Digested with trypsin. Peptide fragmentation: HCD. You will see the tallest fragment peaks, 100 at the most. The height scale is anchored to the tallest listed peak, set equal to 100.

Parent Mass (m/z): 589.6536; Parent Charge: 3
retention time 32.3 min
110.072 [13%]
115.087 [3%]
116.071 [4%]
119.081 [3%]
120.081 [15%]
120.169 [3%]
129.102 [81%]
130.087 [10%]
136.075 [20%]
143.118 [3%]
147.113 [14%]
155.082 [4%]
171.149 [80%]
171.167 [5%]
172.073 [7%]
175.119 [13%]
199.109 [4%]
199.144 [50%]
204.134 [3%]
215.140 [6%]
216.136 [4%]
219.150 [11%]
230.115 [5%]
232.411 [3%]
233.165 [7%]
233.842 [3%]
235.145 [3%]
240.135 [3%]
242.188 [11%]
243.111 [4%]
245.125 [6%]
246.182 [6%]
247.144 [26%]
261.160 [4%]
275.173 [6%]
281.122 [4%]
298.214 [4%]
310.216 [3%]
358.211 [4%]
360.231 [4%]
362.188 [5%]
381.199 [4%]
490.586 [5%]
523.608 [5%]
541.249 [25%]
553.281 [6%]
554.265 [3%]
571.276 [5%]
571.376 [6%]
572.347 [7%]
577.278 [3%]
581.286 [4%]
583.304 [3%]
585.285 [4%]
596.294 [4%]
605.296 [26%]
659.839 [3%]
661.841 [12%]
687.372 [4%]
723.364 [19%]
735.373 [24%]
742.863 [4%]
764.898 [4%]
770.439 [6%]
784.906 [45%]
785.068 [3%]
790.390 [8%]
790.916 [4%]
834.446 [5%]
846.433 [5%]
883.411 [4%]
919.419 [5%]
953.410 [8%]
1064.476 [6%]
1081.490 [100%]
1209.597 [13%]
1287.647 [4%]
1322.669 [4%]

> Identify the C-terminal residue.
Lysine (K).

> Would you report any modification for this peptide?
Yes, the peptide has carbamidomethylation on C9 and carbamidomethylation on C12.

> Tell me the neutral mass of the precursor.
Evaluating 3 × (m/z − 1.00728) gives 1765.939 Da.

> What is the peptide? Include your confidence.
VVVFIKPTC(cam)PYC(cam)RK (secure)

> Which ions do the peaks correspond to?
1081.490  y8
129.102  y1-H2O
171.149  a2
199.144  b2
784.906  y12^2
605.296  y9^2
247.144  internal VF
541.249  y8^2
735.373  y11^2
136.075  Y immonium
723.364  y5
120.081  F immonium
147.113  y1
1209.597  y9
661.841  y10^2
242.188  internal IK
219.150  internal VF-CO
130.087  y1-NH3
233.165  internal FI-CO
1064.476  y8-NH3
362.188  y5^2
834.446  y13^2
523.608  y12^3
490.586  y11^3
298.214  b3
360.231  internal VFI
596.294  y9-H2O^2
1322.669  y10
261.160  internal FI
199.109  internal PT